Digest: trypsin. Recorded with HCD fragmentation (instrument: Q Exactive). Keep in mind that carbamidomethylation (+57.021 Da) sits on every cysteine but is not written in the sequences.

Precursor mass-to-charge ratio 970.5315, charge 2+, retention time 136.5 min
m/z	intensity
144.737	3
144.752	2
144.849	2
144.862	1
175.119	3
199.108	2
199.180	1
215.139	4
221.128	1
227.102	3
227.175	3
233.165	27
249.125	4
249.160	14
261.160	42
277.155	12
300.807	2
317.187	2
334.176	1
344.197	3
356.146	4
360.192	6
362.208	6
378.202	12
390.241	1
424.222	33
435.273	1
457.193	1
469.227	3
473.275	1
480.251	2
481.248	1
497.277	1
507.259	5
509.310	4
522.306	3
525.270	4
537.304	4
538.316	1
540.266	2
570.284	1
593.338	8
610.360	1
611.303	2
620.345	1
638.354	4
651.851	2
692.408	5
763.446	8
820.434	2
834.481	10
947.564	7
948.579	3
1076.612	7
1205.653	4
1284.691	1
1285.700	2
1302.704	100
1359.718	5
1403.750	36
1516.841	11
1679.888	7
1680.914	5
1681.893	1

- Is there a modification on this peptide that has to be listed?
  No reportable modification.

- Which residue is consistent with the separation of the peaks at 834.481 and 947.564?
  Difference 113.083, in line with leucine or isoleucine (L/I) (residue mass 113.084).

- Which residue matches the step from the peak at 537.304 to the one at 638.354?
  Between the peaks lies a gap of 101.050, matching threonine (T), for which the residue mass is 101.048.

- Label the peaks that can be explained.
  * 175.119 = y1 +R
* 435.273 = y3 +FI
* 522.306 = y4 +S
* 593.338 = y5 +A
* 692.408 = y6 +V
* 763.446 = y7 +A
* 834.481 = y8 +A
* 947.564 = y9 +L
* 1076.612 = y10 +E
* 1205.653 = y11 +E
* 1302.704 = y12 +P
* 651.851 = y12^2
* 1403.750 = y13 +T
* 1516.841 = y14 +I
* 1679.888 = y15 +Y
* 261.160 = b2 +FI
* 424.222 = b3 +Y
* 537.304 = b4 +I
* 638.354 = b5 +T
* 1284.691 = y12-18
* 620.345 = b5-18
* 233.165 = a2
* 509.310 = a4
* 610.360 = a5
* 199.108 = int. TP
* 215.139 = int. IT
* 227.102 = int. PE
* 249.160 = int. IY-28
* 277.155 = int. IY
* 356.146 = int. PEE
* 360.192 = int. YIT-18
* 378.202 = int. YIT
* 390.241 = int. IYI
* 457.193 = int. TPEE
* 469.227 = int. PEEL
* 540.266 = int. PEELA
* 611.303 = int. PEELAA
* 1285.700 = y12-18 isotope

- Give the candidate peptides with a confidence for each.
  {"FIYITPEELAAVASFIR": 0.99}

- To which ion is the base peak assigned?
  mz=1302.704; ion=y12; description=the last 12 residues (PEELAAVASFIR), charge 1+